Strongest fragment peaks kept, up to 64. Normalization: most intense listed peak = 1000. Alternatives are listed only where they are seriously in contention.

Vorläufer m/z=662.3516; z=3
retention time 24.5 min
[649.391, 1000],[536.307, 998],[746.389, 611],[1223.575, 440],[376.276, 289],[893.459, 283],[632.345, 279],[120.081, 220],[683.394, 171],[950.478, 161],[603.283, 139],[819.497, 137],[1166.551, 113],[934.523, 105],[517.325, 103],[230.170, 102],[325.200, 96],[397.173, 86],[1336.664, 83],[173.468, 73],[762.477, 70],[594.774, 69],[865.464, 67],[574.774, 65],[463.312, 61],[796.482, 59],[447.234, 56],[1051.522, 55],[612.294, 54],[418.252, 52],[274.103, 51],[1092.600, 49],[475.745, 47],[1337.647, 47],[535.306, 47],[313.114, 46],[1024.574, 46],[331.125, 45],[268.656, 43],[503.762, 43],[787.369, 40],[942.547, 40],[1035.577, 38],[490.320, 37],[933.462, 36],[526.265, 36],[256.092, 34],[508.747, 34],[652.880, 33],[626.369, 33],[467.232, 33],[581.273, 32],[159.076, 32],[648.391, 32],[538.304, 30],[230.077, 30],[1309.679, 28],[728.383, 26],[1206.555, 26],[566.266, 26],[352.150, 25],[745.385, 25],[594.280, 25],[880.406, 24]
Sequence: (tmt)-STVDNFGTDGIIC(cam)K(tmt)
Match probability: 0.99
Modifications: a TMT 6/10/11-plex tag on the N-terminus, carbamidomethylation on C13 and a TMT 6/10/11-plex tag on K14 | Chemical formula: C80[13C]8H143N19[15N]2O28S | Monoisotopic mass: 1984.0341 Da | Precursor error: -0.6 ppm | Intensity explained: 78% | Cleavages seen: 12 of 13 | Protein's organism: Chlamydomonas reinhardtii | Termini: one end was not made by the enzyme | Order taken from the database: S1-T2
Fragment matches: 120.081 [immonium F] | 159.076 [int. GT] | 230.077 [int. DN] | 230.170 [tag ion] | 256.092 [int. GTD-H2O] | 268.656 [y2^2] | 274.103 [int. GTD] | 325.200 [y3^2] | 331.125 [int. GTDG] | 376.276 [y1] | 418.252 [b2] | 517.325 [b3] | 536.307 [y2] | 632.345 [b4] | 649.391 [y3] | 728.383 [b5-H2O] | 746.389 [b5] | 762.477 [y4] | 819.497 [y5] | 865.464 [a6] | 893.459 [b6] | 933.462 [b7-NH3] | 934.523 [y6] | 950.478 [b7] | 1035.577 [y7] | 1051.522 [b8] | 1092.600 [y8] | 1166.551 [b9] | 1206.555 [b10-NH3] | 1223.575 [b10] | 1336.664 [b11]

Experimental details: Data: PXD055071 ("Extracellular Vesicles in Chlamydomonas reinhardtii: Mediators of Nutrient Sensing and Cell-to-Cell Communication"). Organism: Chlamydomonas reinhardtii. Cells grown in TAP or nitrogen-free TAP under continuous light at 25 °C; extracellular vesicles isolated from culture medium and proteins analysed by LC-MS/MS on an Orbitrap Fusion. Conditions of this sample: material: extracellular vesicles from culture medium. The protease here was trypsin. The instrument in this experiment was Orbitrap Fusion; ions were fragmented by HCD.